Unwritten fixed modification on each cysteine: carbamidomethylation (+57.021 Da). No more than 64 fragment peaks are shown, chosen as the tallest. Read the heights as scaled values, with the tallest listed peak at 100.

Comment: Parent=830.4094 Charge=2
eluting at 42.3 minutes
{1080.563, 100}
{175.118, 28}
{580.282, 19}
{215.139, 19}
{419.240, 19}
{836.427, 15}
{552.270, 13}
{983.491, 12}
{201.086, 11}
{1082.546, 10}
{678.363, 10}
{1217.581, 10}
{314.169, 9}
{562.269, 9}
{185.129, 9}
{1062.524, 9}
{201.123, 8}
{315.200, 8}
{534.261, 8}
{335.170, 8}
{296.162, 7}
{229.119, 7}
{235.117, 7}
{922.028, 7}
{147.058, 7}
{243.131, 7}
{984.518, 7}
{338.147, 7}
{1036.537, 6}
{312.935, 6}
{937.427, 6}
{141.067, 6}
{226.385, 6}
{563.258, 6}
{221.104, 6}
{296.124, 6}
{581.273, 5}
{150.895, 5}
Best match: EIAEHPFGTPTFTGR - very high, 99%
Modifications: none | Molecular formula: C75H110N20O23 | Monoisotopic mass: 1658.8053 Da | Cleavages seen: 7 of 14 | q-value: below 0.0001 | Source protein: Protein Rv2993c (Rv2993c, I6Y276) | Residues: 31-45 | Precursor neutral mass: 1658.804 Da | Order not shown by the fragments: E1-I2, E4-H5, G8-T9, P10-G14
Ions assigned: 175.118 y1, 678.363 y6, 836.427 y8, 983.491 y9, 1080.563 y10, 243.131 b2, 314.169 b3, 580.282 b5, 1062.524 y10-H2O, 296.162 b3-H2O, 562.269 b5-H2O, 215.139 a2, 185.129 int IA, 201.086 int AE, 235.117 int HP, 338.147 int AEH

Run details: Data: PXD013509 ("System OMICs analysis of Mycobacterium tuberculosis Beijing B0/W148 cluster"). The sample was obtained from Mycobacterium tuberculosis. The protease used was trypsin. MS instrument: Q Exactive.